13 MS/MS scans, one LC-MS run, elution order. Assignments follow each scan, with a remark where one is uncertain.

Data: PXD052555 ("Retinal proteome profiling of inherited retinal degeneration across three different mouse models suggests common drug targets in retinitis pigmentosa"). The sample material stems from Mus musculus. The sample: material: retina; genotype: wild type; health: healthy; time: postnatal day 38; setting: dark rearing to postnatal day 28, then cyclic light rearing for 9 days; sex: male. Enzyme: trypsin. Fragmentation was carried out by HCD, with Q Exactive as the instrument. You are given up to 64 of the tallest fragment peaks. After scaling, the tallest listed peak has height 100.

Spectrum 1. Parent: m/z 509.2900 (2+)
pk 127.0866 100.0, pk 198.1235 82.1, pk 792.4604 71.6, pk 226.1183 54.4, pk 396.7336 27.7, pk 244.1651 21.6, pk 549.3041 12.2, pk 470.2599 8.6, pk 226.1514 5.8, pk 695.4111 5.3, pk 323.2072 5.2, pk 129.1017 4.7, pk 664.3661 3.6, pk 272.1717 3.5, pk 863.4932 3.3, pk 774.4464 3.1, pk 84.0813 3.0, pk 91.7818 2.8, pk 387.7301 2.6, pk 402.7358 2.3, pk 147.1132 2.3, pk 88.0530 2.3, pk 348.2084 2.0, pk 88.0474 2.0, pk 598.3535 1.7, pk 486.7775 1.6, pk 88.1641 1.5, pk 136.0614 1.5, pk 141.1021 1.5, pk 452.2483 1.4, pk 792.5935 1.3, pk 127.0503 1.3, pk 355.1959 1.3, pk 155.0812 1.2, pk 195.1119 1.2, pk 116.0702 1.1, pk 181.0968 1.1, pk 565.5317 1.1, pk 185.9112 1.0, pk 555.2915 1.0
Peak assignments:
* 84.0813 = K-NH3 immonium
* 129.1017 = y1-H2O
* 147.1132 = y1
* 198.1235 = a2
* 226.1183 = b2
* 387.7301 = y7-H2O(2+)
* 396.7336 = y7(2+)
* 664.3661 = y6
* 774.4464 = y7-H2O
* 792.4604 = y7
Candidates:
#1 QPKKSSQSK (confidence 60%)

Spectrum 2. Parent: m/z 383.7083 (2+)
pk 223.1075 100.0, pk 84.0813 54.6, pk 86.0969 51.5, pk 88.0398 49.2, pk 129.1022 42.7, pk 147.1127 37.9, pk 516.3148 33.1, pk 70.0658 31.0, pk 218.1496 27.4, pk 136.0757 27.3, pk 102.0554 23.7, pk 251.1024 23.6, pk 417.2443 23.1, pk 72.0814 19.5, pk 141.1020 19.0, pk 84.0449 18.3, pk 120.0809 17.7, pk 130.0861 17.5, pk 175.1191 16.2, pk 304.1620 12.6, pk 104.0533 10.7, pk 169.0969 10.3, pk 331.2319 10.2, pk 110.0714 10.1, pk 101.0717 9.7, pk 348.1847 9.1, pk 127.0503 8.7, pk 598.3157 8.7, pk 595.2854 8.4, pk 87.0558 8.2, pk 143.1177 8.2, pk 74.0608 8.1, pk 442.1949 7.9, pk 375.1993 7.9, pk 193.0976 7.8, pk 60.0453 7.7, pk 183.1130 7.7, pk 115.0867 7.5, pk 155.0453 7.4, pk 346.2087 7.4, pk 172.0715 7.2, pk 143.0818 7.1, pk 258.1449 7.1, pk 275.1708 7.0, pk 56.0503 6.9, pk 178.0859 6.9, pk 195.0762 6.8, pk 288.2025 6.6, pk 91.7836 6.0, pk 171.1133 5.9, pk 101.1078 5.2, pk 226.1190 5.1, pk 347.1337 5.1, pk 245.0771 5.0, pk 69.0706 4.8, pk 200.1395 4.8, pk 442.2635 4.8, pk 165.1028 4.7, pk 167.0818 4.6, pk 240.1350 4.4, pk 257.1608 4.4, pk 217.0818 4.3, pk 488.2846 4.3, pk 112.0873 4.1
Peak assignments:
* 60.0453 = a1
* 72.0814 = V immonium
* 84.0449 = Q-NH3 immonium
* 84.0813 = K-NH3 immonium
* 101.0717 = Q immonium
* 101.1078 = K immonium
* 129.1022 = y1-H2O
* 130.0861 = y1-NH3
* 136.0757 = Y immonium
* 147.1127 = y1
* 223.1075 = a2
* 251.1024 = b2
* 257.1608 = y2-H2O
* 258.1449 = y2-NH3
* 275.1708 = y2
* 346.2087 = y3
* 375.1993 = precursor-NH3(2+)
* 417.2443 = y4
* 516.3148 = y5
Candidates:
#1 SYVAAQK (confidence 98%)
Chemical formula: C34H55N9O11
Bonds covered: 5 of 6
Protein's organism: Mus musculus
Stretches of unproven order: S1-Y2

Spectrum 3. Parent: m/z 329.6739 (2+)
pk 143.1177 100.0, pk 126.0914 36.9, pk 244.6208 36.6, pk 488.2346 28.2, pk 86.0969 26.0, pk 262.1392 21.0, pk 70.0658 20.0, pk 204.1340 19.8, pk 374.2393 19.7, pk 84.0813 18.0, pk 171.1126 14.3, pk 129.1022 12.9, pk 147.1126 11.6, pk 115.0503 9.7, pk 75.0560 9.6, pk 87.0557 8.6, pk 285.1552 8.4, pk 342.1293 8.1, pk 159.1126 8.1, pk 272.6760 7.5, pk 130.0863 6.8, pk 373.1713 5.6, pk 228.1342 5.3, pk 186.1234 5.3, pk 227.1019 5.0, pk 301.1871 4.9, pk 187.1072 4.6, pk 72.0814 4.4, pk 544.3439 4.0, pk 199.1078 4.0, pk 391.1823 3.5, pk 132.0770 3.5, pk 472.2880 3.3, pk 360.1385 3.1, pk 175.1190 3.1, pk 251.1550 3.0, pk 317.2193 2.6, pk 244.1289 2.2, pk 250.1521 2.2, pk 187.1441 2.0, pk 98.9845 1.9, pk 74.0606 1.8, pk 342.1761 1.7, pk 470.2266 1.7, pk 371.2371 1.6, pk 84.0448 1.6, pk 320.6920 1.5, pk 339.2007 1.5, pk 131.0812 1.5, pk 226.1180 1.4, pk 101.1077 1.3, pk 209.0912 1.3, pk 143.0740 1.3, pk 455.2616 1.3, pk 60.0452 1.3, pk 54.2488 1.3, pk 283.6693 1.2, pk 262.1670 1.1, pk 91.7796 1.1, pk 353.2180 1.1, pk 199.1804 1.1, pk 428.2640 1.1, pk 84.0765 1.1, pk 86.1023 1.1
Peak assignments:
* 60.0452 = S immonium
* 70.0658 = P immonium
* 72.0814 = V immonium
* 74.0606 = T immonium
* 143.1177 = a2
* 171.1126 = b2
* 250.1521 = b3-H2O
* 373.1713 = y4-H2O
* 391.1823 = y4
* 470.2266 = y5-H2O
* 488.2346 = y5
Candidates:
#1 VAPSTSP (confidence 70%)

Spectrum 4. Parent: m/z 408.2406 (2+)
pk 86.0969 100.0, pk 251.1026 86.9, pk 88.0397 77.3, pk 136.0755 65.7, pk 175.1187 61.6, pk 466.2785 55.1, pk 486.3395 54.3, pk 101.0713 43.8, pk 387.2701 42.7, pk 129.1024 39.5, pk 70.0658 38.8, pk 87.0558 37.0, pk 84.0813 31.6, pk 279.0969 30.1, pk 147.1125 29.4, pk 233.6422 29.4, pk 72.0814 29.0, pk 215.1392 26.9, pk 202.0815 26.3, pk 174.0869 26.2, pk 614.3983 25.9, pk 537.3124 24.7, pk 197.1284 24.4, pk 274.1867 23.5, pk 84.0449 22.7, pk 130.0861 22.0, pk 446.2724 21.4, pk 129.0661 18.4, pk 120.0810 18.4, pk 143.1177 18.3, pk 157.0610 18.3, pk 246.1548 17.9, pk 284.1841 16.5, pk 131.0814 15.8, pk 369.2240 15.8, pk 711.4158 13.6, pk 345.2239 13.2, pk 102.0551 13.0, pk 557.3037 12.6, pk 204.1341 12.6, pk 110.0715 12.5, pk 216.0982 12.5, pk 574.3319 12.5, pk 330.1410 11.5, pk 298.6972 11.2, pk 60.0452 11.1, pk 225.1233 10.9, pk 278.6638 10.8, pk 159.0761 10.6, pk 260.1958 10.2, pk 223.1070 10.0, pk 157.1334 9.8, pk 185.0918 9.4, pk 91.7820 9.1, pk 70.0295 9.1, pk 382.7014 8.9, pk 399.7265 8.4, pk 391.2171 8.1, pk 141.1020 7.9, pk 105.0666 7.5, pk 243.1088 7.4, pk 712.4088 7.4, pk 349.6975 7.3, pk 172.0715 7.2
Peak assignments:
* 60.0452 = S immonium
* 72.0814 = V immonium
* 84.0449 = Q-NH3 immonium
* 86.0969 = L/I immonium
* 87.0558 = a1
* 101.0713 = Q immonium
* 174.0869 = a2
* 175.1187 = y1
* 202.0815 = b2
* 274.1867 = y2
* 330.1410 = b3
* 387.2701 = y3
* 399.7265 = precursor-NH3(2+)
* 486.3395 = y4
* 614.3983 = y5
Candidates:
#1 NSQVLVR (confidence 95%)
Chemical formula: C34H62N12O11
Bonds covered: 5 of 6
Protein's organism: Mus musculus
Stretches of unproven order: N1-S2

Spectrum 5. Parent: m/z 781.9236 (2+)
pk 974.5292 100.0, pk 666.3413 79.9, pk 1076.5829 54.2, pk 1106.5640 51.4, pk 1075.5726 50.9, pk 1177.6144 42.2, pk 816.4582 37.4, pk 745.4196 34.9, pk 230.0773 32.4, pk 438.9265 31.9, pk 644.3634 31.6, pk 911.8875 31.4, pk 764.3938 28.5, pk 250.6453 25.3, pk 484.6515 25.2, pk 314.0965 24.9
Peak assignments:
* 644.3634 = y6
* 745.4196 = y7
* 816.4582 = y8
* 974.5292 = y10
* 1075.5726 = y11
* 1076.5829 = y11 M+1
Candidates:
#1 IATTTTGTATVATTPR (confidence 90%)
Chemical formula: C65H115N19O25
Bonds covered: 5 of 15
Protein's organism: Mus musculus
Stretches of unproven order: I1-T5, G7-T8, V11-R16

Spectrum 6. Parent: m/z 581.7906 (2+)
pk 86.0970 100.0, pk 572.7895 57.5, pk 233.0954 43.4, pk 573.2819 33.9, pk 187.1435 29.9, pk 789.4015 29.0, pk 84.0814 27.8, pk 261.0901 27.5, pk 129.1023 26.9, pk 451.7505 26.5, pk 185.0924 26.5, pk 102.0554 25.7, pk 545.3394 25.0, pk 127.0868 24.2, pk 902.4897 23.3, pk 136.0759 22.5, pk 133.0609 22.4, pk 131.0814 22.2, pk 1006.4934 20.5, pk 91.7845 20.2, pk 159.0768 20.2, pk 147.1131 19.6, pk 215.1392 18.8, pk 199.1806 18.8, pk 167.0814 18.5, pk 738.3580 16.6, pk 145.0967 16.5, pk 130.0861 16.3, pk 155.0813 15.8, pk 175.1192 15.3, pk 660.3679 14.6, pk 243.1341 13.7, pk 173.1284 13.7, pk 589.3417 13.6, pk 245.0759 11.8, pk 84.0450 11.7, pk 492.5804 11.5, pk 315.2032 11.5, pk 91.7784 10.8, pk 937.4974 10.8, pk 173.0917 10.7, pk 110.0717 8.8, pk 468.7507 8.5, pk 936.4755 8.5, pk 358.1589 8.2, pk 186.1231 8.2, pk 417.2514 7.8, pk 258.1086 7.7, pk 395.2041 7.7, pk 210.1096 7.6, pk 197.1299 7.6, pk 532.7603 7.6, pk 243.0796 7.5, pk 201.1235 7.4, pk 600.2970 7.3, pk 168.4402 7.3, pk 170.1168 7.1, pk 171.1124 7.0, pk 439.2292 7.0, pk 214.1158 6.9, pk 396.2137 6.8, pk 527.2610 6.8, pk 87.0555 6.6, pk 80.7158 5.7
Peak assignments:
* 84.0450 = E-H2O immonium
* 84.0814 = K-NH3 immonium
* 86.0970 = L/I immonium
* 102.0554 = a1
* 129.1023 = y1-H2O
* 130.0861 = y1-NH3
* 147.1131 = y1
* 215.1392 = int LE-CO
* 233.0954 = a2
* 243.0796 = b2-H2O
* 243.1341 = int LE
* 245.0759 = int ED
* 261.0901 = b2
* 358.1589 = int LED
* 395.2041 = y6(2+)
* 451.7505 = y7(2+)
* 545.3394 = y4
* 572.7895 = precursor-H2O(2+)
* 573.2819 = precursor-NH3(2+)
* 660.3679 = y5
* 789.4015 = y6
* 902.4897 = y7
Candidates:
#1 EMLEDIREK (confidence 98%)
Chemical formula: C48H83N13O18S
Bonds covered: 5 of 8
Protein's organism: Mus musculus
Stretches of unproven order: E1-M2, I6-E8

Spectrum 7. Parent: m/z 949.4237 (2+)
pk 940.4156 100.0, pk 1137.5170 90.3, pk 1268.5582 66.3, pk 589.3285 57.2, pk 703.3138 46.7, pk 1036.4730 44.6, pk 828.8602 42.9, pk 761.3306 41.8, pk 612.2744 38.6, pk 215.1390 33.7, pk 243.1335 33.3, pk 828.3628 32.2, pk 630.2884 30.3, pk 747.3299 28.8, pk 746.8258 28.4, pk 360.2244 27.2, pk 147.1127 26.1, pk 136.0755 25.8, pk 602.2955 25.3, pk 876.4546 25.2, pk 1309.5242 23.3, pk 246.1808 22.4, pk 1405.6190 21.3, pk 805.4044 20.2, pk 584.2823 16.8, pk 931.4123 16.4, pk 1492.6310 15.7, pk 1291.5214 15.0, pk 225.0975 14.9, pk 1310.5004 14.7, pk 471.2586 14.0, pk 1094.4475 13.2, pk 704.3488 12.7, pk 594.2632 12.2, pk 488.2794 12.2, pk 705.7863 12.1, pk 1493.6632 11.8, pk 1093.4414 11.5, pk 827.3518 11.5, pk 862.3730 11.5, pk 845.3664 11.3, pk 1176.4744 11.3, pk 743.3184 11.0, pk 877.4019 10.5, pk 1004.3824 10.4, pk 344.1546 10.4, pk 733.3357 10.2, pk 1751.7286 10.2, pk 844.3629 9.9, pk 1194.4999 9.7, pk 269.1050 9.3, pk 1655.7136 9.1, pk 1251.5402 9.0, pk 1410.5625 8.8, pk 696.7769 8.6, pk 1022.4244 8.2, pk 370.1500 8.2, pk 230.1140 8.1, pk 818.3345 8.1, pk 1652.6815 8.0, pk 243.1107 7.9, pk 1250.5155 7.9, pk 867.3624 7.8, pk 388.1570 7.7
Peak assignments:
* 136.0755 = Y immonium
* 147.1127 = y1
* 215.1390 = a2
* 225.0975 = int SH
* 230.1140 = int TQ
* 243.1107 = int QN
* 243.1335 = b2
* 246.1808 = y2
* 269.1050 = int HM
* 344.1546 = int TQN
* 360.2244 = y3
* 471.2586 = y4-NH3
* 488.2794 = y4
* 589.3285 = y5
* 602.2955 = a5
* 612.2744 = b5-H2O
* 630.2884 = b5
* 696.7769 = b12-H2O(2+)
* 703.3138 = y12(2+)
* 704.3488 = y6
* 705.7863 = b12(2+)
* 733.3357 = a6
* 743.3184 = b6-H2O
* 746.8258 = y13(2+)
* 747.3299 = y13(2+) M+1
* 761.3306 = b6
* 805.4044 = y7
* 818.3345 = b14-NH3(2+)
* 828.3628 = y14(2+)
* 828.8602 = y14(2+) M+1
* 844.3629 = b7-H2O
* 862.3730 = b7
* 867.3624 = b15-H2O(2+)
* 876.4546 = y8
* 940.4156 = precursor-H2O(2+)
* 1004.3824 = b8-H2O
* 1036.4730 = y9
* 1093.4414 = b9
* 1094.4475 = b9 M+1
* 1137.5170 = y10
* 1176.4744 = b10-H2O
* 1194.4999 = b10
* 1251.5402 = y11-NH3
* 1268.5582 = y11
* 1291.5214 = b11-H2O
* 1309.5242 = b11
* 1405.6190 = y12
* 1410.5625 = b12
* 1492.6310 = y13
* 1652.6815 = b14
* 1655.7136 = y14
* 1751.7286 = b15
Candidates:
#1 EIYSHMTC[Carbamidomethyl]ATDTQNVK (confidence 99%)
Chemical formula: C78H124N22O29S2
Bonds covered: 14 of 15
Stretches of unproven order: E1-I2

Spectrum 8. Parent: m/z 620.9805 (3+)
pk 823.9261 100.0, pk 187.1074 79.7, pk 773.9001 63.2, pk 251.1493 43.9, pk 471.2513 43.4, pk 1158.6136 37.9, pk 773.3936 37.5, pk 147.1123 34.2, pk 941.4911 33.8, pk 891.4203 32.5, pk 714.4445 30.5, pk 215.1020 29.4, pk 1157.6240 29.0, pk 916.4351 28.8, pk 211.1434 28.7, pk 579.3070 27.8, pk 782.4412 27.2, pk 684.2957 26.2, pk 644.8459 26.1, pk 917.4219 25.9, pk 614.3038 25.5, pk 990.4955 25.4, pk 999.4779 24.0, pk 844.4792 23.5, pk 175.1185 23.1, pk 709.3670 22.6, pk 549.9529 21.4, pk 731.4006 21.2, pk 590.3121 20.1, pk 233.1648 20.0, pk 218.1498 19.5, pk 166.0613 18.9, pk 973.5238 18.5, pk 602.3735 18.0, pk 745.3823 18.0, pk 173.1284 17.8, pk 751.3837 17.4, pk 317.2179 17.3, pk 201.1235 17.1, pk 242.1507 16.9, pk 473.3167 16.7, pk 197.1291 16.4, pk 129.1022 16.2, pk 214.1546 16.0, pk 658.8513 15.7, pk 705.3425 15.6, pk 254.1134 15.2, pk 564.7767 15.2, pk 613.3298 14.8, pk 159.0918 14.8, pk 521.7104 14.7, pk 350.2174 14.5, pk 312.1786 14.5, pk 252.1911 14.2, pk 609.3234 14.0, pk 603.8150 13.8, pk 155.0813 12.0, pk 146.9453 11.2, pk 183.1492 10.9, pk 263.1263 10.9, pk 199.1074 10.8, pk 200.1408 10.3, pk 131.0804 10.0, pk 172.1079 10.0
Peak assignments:
* 175.1185 = y1
* 187.1074 = a2
* 215.1020 = b2
* 312.1786 = y2
* 609.3234 = y9(2+)
* 644.8459 = y10(2+)
* 709.3670 = y11(2+)
* 773.3936 = y13(2+)
* 773.9001 = y13(2+) M+1
* 823.9261 = y14(2+)
Candidates:
#1 DVTGAEALLERHQEHR (confidence 90%)
Chemical formula: C77H125N27O27
Bonds covered: 7 of 15
Protein's organism: Mus musculus
Stretches of unproven order: D1-V2, G4-A5, L8-E14

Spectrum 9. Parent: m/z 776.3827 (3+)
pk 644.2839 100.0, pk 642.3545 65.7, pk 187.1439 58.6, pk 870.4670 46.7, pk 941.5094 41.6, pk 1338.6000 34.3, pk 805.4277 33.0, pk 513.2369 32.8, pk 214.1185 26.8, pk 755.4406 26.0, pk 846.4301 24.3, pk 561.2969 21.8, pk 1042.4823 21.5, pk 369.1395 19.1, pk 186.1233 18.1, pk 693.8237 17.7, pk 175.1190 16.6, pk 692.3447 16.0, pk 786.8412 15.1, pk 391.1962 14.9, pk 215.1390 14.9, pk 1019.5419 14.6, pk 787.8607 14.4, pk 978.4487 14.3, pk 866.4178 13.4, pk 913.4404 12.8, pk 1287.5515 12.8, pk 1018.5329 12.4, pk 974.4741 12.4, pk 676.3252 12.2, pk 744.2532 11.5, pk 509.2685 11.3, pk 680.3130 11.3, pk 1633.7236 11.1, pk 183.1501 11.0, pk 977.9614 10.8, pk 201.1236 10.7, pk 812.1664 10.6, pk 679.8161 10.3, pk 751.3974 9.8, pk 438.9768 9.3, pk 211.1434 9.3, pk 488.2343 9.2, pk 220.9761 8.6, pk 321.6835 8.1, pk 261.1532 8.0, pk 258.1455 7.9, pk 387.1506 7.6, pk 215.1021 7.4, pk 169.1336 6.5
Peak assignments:
* 175.1190 = y1
* 183.1501 = int LP-CO
* 201.1236 = b2
* 211.1434 = int LP
* 215.1021 = int DV
* 321.6835 = y5(2+)
* 513.2369 = b9(2+)
* 642.3545 = y5
* 644.2839 = b11(2+)
* 693.8237 = b12(2+)
* 755.4406 = y6
* 786.8412 = b14(2+)
* 870.4670 = y7
* 941.5094 = y8
* 1287.5515 = b11
Candidates:
#1 SLRHEAESDFDVADLPQLER (confidence 90%)
Chemical formula: C99H155N29O36
Bonds covered: 8 of 19
Protein's organism: Mus musculus
Stretches of unproven order: S1-L2, R3-D9, F10-D11, P16-E19

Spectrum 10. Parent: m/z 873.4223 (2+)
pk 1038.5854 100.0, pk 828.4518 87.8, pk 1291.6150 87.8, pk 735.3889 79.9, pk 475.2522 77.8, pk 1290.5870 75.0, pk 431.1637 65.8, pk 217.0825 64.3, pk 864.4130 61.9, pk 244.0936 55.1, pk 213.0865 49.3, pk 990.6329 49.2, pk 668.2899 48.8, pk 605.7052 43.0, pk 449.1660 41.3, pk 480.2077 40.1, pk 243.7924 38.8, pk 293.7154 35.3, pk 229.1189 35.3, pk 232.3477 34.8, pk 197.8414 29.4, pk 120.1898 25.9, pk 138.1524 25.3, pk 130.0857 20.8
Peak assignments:
* 130.0857 = y1-NH3
* 244.0936 = b2
* 475.2522 = y5
* 864.4130 = precursor-H2O(2+)
* 1290.5870 = y12
Candidates:
#1 QDIVSVLEEEEPSSGK (confidence 60%)

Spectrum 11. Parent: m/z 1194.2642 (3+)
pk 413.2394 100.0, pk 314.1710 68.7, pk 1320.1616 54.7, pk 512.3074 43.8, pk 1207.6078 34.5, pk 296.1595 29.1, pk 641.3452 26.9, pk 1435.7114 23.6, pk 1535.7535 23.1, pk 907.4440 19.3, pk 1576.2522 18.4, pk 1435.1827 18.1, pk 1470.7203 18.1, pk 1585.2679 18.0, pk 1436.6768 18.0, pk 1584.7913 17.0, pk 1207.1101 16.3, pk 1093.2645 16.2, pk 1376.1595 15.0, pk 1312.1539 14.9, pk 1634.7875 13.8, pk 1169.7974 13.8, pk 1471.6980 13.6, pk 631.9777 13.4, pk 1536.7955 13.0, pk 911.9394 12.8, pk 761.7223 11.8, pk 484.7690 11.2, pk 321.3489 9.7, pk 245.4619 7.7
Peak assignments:
* 296.1595 = b3-H2O
* 314.1710 = b3
* 413.2394 = b4
* 512.3074 = b5
* 641.3452 = b6
* 1207.1101 = y24(2+)
* 1207.6078 = y24(2+) M+1
* 1320.1616 = y26(2+)
* 1376.1595 = y27-NH3(2+)
* 1470.7203 = y29(2+)
* 1576.2522 = y31-NH3(2+)
Candidates:
#1 [Acetyl]-ATVVVEATEPEPSGSIGNPAASTSPSLSHRFLDSK (confidence 60%)

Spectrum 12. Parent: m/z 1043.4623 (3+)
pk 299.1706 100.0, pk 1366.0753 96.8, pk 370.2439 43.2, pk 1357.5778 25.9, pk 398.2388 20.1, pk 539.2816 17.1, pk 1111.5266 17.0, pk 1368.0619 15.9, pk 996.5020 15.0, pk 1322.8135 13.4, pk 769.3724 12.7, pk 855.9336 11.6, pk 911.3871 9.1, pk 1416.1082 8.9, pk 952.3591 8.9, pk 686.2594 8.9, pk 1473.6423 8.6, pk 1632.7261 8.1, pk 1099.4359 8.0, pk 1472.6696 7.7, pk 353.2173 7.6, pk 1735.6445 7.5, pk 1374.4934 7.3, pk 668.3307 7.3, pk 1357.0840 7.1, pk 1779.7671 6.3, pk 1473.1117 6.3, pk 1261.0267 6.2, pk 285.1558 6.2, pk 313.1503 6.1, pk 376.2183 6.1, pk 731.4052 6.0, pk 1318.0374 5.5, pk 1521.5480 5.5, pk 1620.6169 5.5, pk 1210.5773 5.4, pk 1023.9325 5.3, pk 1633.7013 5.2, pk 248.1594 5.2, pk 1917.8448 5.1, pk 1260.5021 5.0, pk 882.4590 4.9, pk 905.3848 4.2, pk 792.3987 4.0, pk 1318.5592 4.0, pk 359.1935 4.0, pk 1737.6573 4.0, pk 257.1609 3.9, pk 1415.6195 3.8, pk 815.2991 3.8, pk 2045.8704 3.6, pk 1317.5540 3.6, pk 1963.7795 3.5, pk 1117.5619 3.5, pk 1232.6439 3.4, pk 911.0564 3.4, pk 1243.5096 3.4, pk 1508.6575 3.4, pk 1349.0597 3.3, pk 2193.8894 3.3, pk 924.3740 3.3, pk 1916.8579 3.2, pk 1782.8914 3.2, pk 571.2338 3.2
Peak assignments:
* 248.1594 = y2
* 285.1558 = int ANV
* 299.1706 = b3
* 313.1503 = int PNT
* 359.1935 = y3-NH3
* 370.2439 = a4
* 376.2183 = y3
* 398.2388 = b4
* 539.2816 = y4
* 571.2338 = int PNTEE
* 668.3307 = y5
* 686.2594 = int PNTEED
* 769.3724 = y6
* 882.4590 = y7
* 996.5020 = y8
* 1111.5266 = y9
* 1210.5773 = y10
* 1317.5540 = y21(2+)
* 1357.0840 = y22-H2O(2+)
* 1357.5778 = y22-NH3(2+)
* 1366.0753 = y22(2+)
* 1368.0619 = b23-H2O(2+)
* 1415.6195 = y23(2+)
* 1472.6696 = y12
* 1632.7261 = y13
* 1779.7671 = y14
* 1916.8579 = y15
* 2045.8704 = y16
Candidates:
#1 IANVPNTEEDEHFC[Carbamidomethyl]DFVDNLTEYQTK (confidence 99%)
Chemical formula: C135H198N34O50S
Bonds covered: 17 of 25
Protein's organism: Mus musculus
Stretches of unproven order: I1-N3, N6-D10, D15-F16, T25-K26

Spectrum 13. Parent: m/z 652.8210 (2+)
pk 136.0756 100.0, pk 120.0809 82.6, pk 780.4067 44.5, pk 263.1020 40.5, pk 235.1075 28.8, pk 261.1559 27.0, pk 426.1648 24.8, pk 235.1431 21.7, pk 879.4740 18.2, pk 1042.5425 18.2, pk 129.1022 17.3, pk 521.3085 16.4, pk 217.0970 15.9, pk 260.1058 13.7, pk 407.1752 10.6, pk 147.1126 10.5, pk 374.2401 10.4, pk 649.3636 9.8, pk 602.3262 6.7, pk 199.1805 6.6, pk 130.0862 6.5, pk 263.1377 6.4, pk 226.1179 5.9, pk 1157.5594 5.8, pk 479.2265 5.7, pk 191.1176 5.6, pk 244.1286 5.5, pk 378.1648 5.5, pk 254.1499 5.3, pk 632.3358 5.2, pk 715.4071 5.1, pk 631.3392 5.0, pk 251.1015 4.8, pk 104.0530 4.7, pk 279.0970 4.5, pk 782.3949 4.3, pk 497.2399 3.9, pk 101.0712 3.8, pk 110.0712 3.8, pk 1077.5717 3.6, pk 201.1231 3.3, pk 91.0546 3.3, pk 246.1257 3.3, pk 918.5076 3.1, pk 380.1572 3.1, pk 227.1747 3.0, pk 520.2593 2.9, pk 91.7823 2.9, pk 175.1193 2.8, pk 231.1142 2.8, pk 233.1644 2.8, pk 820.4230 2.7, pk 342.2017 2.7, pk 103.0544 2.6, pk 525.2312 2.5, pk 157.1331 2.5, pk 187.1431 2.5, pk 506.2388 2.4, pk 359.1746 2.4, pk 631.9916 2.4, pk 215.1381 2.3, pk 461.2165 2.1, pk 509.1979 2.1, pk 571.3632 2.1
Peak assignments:
* 101.0712 = Q immonium
* 104.0530 = M immonium
* 120.0809 = F immonium
* 129.1022 = y1-H2O
* 130.0862 = y1-NH3
* 136.0756 = Y immonium
* 147.1126 = y1
* 231.1142 = int VM
* 235.1075 = a2
* 235.1431 = int YV-CO
* 244.1286 = y2-NH3
* 251.1015 = int DY-CO
* 260.1058 = int MQ
* 261.1559 = y2
* 263.1020 = b2
* 263.1377 = int YV
* 279.0970 = int DY
* 359.1746 = int VMQ
* 374.2401 = y3
* 378.1648 = int DYV
* 407.1752 = int MQF
* 426.1648 = b3
* 497.2399 = a4
* 506.2388 = int VMQF
* 520.2593 = int MQFL
* 521.3085 = y4
* 525.2312 = b4
* 632.3358 = y5-NH3
* 649.3636 = y5
* 780.4067 = y6
* 879.4740 = y7
* 1042.5425 = y8
* 1157.5594 = y9
Candidates:
#1 FDYVMQFLNK (confidence 99%)
Chemical formula: C62H89N13O16S
Bonds covered: 9 of 9
Protein's organism: Mus musculus
Stretches of unproven order: none